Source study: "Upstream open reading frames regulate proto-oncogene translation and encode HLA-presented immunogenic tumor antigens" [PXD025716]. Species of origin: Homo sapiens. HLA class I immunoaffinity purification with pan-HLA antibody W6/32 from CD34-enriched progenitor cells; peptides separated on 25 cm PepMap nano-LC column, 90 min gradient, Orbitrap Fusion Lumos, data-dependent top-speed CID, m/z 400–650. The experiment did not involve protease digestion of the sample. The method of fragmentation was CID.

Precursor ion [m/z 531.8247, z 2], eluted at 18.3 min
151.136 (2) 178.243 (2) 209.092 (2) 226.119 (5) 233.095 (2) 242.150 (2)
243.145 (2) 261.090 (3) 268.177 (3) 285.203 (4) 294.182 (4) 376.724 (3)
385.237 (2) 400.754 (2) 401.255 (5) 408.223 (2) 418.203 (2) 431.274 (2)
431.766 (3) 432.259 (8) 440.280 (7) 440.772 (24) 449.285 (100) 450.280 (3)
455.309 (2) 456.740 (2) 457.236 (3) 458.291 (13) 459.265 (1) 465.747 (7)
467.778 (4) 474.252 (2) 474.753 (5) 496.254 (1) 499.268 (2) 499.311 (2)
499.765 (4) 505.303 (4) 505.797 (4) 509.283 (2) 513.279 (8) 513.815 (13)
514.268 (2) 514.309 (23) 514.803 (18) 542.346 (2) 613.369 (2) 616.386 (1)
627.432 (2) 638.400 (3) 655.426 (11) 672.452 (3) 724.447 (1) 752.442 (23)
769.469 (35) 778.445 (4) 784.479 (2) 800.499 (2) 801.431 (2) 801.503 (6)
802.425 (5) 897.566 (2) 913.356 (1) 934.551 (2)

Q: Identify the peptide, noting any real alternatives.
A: KRLGSLNKF (99%)

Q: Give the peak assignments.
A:
b8^2	449.285
b7	769.469
b8-NH3^2	440.772
b7-NH3	752.442
b6	655.426
b8-H2O^2	440.280
y8^2	467.778
y2	294.182
b2	285.203
y7	778.445
b2-NH3	268.177
b6-NH3	638.400
b7-NH3^2	376.724
a6	627.432
NK internal	243.145
b7^2	385.237
y3	408.223
b8	897.566
y8	934.551
b5	542.346
b4	455.309
y8-NH3^2	459.265

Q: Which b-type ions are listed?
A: b2, b4, b5, b6, b7 and b8.